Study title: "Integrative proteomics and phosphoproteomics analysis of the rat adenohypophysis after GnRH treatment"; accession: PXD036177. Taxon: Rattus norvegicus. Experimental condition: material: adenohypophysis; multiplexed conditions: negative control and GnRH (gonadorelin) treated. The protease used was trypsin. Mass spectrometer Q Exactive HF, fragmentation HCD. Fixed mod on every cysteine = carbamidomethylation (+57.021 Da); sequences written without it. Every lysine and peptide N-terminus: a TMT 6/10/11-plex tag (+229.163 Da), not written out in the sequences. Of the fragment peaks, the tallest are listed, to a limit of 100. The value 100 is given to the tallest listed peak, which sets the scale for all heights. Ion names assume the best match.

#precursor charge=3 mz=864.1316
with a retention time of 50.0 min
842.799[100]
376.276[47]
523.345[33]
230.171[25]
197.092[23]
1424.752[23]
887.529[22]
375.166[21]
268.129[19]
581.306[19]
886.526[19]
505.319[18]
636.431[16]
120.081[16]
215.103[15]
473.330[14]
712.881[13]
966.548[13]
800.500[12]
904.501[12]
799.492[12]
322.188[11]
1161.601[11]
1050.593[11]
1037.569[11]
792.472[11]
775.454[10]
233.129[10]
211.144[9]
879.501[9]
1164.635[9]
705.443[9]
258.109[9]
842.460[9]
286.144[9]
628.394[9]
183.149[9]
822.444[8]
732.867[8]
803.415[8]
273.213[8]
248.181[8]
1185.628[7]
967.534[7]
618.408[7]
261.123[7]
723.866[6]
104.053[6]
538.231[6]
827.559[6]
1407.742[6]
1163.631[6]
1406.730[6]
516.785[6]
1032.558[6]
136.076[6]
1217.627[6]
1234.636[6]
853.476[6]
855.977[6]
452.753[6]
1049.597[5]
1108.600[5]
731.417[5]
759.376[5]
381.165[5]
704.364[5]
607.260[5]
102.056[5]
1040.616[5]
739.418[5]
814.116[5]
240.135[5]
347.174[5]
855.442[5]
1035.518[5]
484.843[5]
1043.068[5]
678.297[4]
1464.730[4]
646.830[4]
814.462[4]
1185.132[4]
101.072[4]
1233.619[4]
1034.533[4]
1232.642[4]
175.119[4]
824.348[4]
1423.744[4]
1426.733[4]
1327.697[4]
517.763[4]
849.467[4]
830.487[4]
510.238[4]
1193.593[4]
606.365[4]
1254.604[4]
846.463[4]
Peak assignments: none made
Shortlist: unassigned